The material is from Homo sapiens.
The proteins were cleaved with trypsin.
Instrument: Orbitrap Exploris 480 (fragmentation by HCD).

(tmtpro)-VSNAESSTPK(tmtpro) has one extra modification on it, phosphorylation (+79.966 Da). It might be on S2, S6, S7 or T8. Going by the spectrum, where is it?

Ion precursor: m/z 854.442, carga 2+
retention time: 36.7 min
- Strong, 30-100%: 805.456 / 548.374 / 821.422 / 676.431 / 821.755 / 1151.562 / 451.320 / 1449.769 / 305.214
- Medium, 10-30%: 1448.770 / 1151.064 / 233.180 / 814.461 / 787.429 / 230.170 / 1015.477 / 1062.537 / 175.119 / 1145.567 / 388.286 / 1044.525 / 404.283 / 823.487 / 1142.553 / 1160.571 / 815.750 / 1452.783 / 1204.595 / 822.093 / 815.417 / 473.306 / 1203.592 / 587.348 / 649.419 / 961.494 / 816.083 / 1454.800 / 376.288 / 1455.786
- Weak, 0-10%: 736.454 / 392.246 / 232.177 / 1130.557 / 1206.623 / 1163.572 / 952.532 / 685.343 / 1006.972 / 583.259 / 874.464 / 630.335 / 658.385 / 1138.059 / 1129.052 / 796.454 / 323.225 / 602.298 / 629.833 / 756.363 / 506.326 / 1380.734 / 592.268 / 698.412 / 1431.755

The site that agrees with b4 at 756.363, y5 at 823.487 and y6 at 952.532 is S2 and not S6. S2 fits y4 at 736.454, y5 at 823.487 and y6 at 952.532; the alternative, S7, fails to. S2, not T8, is consistent with y3 at 649.419, y4 at 736.454 and y5 at 823.487. Modified at S2: (tmtpro)-VS(ph)NAESSTPK(tmtpro).

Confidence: 99%
Assigned peaks:
305.214: cleaved tag
376.288: a1
404.283: b1
451.320: y1
473.306: b2-H3PO4
548.374: y2
587.348: b3-H3PO4
649.419: y3
658.385: b4-H3PO4
736.454: y4
756.363: b4
787.429: b5-H3PO4
805.456: precursor-H3PO4++
823.487: y5
874.464: b6-H3PO4
952.532: y6
961.494: b7-H3PO4
1062.537: b8-H3PO4
1206.623: y9-H3PO4